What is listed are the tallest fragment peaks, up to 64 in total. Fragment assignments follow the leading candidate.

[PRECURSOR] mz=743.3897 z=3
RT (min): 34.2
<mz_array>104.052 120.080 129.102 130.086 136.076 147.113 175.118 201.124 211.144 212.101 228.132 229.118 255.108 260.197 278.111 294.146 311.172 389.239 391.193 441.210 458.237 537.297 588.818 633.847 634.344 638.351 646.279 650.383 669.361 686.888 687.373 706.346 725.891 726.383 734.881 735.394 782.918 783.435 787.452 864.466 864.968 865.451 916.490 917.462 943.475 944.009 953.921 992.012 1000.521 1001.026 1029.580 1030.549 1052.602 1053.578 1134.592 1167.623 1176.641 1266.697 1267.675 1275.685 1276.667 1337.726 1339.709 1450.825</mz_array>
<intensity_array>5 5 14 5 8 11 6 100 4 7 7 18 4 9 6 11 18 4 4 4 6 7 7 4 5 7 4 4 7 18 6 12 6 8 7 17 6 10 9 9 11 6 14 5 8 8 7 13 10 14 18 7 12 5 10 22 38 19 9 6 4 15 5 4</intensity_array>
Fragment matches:
ion	m/z
y1	147.11
y2	260.20
y3	389.24
y9	1052.60
y10	1167.62
y11	1266.70
y11²⁺	633.85
y12	1337.73
y12²⁺	669.36
y13	1450.83
y15²⁺	864.47
y18²⁺	1000.52
b2	229.12
y1-H2O	129.10
y1-NH3	130.09
y18-NH3²⁺	992.01
b6-H2O	646.28
a2	201.12
int(IN)	228.13
immonium Y	136.08
y11²⁺+i	634.34
y15²⁺+i	864.97
y18²⁺+i	1001.03
Rank 1: DINGTYNLAVDGTTYKLEIK (very high, 99%)
PTMs: none
Molecular formula: C99H158N24O34
Calculated monoisotopic mass: 2227.1372 Da
Explained intensity: 48%
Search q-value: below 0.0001
Source protein: Amidohydrolase (Celly_0272, F0RH69)
Taxon: Cellulophaga lytica
Precursor neutral mass: 2227.147 Da
Residues the ladder does not order: D1-I2, N3-T5, Y6-N7, G12-L17

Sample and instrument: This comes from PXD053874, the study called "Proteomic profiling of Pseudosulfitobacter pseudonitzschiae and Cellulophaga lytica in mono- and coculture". Organisms in this study: Cellulophaga lytica and Pseudosulfitobacter pseudonitzschiae. The sample: material: cells from agar colonies; medium: RMAR agar (1.2% agar). Proteolysis was carried out with trypsin. Precursors were fragmented using HCD; instrument: Orbitrap Exploris 480.